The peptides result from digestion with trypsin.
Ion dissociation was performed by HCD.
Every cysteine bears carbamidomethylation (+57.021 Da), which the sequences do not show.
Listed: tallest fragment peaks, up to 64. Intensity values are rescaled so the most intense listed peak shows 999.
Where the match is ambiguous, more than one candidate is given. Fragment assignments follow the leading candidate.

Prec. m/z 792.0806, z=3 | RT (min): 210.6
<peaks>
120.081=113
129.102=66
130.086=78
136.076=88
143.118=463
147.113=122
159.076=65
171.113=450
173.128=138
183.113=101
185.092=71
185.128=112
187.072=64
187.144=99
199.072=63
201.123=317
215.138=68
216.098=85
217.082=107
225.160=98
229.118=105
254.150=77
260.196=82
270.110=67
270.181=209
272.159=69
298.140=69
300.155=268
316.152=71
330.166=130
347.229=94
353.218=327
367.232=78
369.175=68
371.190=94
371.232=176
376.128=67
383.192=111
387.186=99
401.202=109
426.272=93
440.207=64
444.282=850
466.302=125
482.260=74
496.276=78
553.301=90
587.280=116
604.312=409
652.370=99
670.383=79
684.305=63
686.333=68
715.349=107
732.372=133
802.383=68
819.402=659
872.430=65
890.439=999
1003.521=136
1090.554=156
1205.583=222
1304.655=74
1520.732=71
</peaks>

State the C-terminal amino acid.
The residue is lysine (K).

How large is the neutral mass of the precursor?
A neutral mass of 2373.220 Da follows from (m/z − 1.00728) × 3.

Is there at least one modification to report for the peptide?
Nope.

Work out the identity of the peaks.
mz,ion
147.113,y1
260.196,y2
347.229,y3
444.282,y4
604.312,y5
732.372,y6
819.402,y7
890.439,y8
1003.521,y9
1090.554,y10
1205.583,y11
1304.655,y12
1520.732,y14
171.113,b2
270.181,b3
371.232,b4
670.383,b7
129.102,y1-H2O
130.086,y1-NH3
426.272,y4-H2O
587.280,y5-NH3
715.349,y6-NH3
802.383,y7-NH3
401.202,y7-H2O^2
872.430,y8-H2O
353.218,b4-H2O
466.302,b5-H2O
652.370,b7-H2O
143.118,a2
159.076,int. AS
173.128,int. VT-CO
183.113,int. VT-H2O
185.092,int. PS
185.128,int. AL
187.072,int. DA
187.144,int. TI-CO
199.072,int. SE-H2O
201.123,int. VT
215.138,int. TI
216.098,int. SQ
217.082,int. SE
229.118,int. ID
254.150,int. LAS-H2O
272.159,int. LAS
298.140,int. SEV-H2O
300.155,int. IDA
316.152,int. SEV
330.166,int. TID
371.190,int. DALA
376.128,int. SQC
387.186,int. ASEV

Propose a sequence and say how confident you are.
GIVTIDALASEVDSIASQCPSLK
Posterior probability: 0.99

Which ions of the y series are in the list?
y1, y2, y3, y4, y5, y6, y7, y8, y9, y10, y11, y12 and y14.

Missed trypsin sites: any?
Zero missed sites.

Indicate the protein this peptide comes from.
Acyl-coenzyme A synthetase ACSM1, mitochondrial (ACSM1, Q08AH1), residues 161 to 183.